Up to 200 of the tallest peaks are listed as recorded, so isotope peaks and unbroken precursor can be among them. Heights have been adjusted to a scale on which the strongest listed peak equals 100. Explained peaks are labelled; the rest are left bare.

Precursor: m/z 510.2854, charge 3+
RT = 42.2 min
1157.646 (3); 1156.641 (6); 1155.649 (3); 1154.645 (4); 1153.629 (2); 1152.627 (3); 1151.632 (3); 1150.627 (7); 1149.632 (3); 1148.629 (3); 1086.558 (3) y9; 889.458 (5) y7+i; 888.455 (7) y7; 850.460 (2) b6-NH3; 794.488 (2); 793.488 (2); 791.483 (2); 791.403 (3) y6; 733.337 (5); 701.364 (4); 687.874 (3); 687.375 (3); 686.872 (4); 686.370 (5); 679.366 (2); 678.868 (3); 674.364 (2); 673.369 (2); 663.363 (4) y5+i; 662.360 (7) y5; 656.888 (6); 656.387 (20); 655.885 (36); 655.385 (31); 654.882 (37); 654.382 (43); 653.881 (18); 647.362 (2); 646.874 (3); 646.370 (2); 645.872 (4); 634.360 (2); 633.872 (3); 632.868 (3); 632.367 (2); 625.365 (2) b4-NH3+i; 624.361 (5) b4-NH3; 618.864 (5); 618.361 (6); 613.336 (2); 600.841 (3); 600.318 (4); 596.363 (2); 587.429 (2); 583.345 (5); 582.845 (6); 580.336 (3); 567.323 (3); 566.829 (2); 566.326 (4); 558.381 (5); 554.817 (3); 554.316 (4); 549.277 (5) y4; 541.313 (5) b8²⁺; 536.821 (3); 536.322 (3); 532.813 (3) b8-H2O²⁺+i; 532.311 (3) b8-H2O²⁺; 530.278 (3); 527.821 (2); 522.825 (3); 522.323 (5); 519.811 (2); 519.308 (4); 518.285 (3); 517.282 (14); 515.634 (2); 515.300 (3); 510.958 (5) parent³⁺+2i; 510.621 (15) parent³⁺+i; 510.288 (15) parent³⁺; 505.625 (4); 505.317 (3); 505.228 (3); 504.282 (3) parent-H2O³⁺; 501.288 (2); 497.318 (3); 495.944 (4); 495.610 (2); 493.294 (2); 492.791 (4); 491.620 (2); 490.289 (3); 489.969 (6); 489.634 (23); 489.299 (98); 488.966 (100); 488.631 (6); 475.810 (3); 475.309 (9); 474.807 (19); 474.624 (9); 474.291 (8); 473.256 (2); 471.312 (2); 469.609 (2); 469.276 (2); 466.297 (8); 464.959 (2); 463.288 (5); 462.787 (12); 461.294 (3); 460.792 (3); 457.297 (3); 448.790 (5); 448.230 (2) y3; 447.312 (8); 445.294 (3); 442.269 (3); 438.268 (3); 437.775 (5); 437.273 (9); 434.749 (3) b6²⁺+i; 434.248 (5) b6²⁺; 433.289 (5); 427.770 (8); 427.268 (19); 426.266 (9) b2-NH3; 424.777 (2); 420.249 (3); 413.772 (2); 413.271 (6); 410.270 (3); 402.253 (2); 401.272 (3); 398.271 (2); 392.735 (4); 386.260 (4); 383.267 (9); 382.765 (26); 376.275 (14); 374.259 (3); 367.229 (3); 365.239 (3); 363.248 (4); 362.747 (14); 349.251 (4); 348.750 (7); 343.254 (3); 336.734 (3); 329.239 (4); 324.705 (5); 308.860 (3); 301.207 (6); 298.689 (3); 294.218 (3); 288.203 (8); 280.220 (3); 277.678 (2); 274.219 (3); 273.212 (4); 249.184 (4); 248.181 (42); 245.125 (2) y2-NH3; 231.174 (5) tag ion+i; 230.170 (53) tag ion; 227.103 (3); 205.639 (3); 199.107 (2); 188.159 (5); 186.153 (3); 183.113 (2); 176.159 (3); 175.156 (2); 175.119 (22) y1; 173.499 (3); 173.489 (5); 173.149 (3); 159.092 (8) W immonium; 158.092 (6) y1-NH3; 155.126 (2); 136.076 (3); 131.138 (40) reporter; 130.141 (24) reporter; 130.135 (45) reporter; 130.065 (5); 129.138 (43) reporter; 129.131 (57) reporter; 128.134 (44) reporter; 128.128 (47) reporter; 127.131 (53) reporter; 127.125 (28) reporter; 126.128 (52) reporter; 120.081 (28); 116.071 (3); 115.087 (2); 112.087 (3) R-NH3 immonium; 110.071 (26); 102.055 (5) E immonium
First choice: [TMT6plex]-GRPTPEITWSR (prob. 0.90)
PTMs: a TMT 6/10/11-plex tag on the N-terminus; Formula: C65[13C]4H110N19[15N]O19; Error: -1.1 ppm; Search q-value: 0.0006; Observed mass: 1527.834 Da

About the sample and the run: The origin of the sample is Sus scrofa domesticus. Experimental condition: strain: Large White; material: myocardial tissue. The protease here was trypsin. Acquired on Orbitrap Fusion with HCD.